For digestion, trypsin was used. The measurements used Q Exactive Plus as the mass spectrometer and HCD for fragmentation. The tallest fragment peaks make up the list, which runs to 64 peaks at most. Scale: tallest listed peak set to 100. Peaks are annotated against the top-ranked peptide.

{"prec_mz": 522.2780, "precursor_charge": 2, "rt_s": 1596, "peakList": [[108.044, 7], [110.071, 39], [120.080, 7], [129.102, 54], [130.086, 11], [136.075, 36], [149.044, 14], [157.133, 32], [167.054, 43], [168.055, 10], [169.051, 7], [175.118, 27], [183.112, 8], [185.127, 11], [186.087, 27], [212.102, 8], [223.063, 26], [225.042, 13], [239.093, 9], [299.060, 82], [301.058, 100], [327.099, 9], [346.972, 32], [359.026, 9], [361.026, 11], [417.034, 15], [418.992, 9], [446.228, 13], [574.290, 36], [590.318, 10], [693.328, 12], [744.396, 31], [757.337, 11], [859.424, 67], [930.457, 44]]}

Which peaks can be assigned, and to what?
157.133 a2, 175.118 y1, 185.127 b2, 446.228 y4, 574.290 y5, 744.396 y7, 859.424 y8, 930.457 y9

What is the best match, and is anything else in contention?
* IADGLQAAER (99%)

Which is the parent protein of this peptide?
ATP synthase subunit b (atpF, Q9KNH1), residues 40 to 49.

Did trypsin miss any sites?
None were missed.